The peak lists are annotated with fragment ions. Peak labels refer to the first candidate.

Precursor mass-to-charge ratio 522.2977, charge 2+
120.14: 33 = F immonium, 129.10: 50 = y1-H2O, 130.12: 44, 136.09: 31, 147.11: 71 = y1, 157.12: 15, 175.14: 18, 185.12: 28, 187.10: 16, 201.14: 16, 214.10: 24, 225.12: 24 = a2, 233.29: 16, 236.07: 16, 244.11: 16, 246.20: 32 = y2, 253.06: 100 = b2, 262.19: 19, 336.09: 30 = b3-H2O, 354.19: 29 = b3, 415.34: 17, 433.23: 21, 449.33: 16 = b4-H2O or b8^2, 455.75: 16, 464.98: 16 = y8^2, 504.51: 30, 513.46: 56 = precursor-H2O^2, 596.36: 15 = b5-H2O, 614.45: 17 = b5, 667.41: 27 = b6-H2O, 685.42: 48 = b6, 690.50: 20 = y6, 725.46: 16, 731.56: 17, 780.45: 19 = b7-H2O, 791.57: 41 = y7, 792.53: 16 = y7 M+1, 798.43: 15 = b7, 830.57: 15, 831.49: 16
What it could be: {"DHTIFAIVK": 0.99}
Modified residues: none
Calculated mass: 1042.5811 Da
Mass error: -0.3 ppm
Bonds covered: 7 of 8

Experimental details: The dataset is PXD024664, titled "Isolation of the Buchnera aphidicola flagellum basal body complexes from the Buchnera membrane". Sample organism: Buchnera aphidicola str. APS (Acyrthosiphon pisum). Sample details: strain: APS (symbiont of Acyrthosiphon pisum); material: Buchnera cells isolated from pea aphids; host: Acyrthosiphon pisum line LSR1, 4th instar. For digestion, trypsin was used. Spectra were acquired on Orbitrap Fusion. Low-resolution MS/MS; allow 0.5 m/z on fragment masses.